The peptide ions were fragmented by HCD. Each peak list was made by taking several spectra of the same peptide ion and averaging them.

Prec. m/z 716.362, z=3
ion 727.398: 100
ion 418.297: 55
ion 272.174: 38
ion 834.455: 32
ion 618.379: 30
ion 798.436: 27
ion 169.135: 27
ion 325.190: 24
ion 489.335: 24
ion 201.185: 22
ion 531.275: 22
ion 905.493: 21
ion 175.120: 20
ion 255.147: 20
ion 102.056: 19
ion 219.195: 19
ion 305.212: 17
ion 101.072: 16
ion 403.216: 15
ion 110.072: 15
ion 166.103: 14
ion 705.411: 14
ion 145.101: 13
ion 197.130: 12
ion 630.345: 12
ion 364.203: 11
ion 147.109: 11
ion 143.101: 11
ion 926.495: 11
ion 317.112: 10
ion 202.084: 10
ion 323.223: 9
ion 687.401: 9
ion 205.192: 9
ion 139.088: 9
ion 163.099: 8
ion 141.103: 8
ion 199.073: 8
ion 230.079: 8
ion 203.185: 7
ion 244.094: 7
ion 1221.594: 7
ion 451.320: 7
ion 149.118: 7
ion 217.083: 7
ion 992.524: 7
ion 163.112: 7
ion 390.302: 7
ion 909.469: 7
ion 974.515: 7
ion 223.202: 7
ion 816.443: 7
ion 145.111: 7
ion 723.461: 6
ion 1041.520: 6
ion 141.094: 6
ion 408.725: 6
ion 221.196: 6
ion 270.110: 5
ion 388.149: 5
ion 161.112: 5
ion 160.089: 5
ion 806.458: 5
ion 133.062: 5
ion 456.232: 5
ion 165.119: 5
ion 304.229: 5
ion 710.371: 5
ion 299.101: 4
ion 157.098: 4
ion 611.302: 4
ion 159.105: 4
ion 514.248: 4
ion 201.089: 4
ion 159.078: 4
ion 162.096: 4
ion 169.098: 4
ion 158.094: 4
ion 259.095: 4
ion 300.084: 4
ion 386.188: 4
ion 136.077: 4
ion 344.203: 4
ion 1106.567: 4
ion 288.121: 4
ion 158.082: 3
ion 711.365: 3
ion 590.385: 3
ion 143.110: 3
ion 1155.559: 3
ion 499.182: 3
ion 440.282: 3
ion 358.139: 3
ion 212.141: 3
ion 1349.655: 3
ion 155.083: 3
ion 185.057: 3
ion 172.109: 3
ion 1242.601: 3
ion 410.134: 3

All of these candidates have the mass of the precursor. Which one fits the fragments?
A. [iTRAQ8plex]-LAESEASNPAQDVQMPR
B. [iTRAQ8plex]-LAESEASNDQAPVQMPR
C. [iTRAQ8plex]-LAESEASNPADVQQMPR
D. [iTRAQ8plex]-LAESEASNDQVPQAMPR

B, i.e. [iTRAQ8plex]-LAESEASNDQAPVQMPR. For the b and y ions, the match counts are 16 for A, 22 for B, 15 for C and 18 for D.

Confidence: 0.99
Peak identities: y1 175.12, y2 272.17, y3 403.22, y4 531.28, y5 630.35, y6 727.40, y6^2 364.20, y7 798.44, y8 926.50, y9 1041.52, y10 1155.56, y11 1242.60, b1 418.30, b2 489.34, b3 618.38, b4 705.41, b5 834.46, b6 905.49, b7 992.52, b8 1106.57, b9 1221.59, b10 1349.66, y1-NH3 158.09, y2-NH3 255.15, y3-NH3 386.19, y4-NH3 514.25, y8-NH3 909.47, b4-H2O 687.40, b5-H2O 816.44, b7-H2O 974.52, a1 390.30, a3 590.39, a5 806.46, parent-H2O^3 710.37, internal AP-CO 141.10, internal AS 159.08, internal AP 169.10, internal PV-CO 169.14, internal PV 197.13, internal ES-H2O 199.07, internal AE 201.09, internal SN 202.08, internal ES 217.08, internal ND 230.08, internal DQ 244.09, internal AES-H2O 270.11, internal AES 288.12, internal SND-H2O 299.10, internal SND 317.11, internal PVQ 325.19, internal NDQ 358.14, internal ASND 388.15, internal PVQM 456.23, immonium Q 101.07, immonium E 102.06, cleaved tag 305.21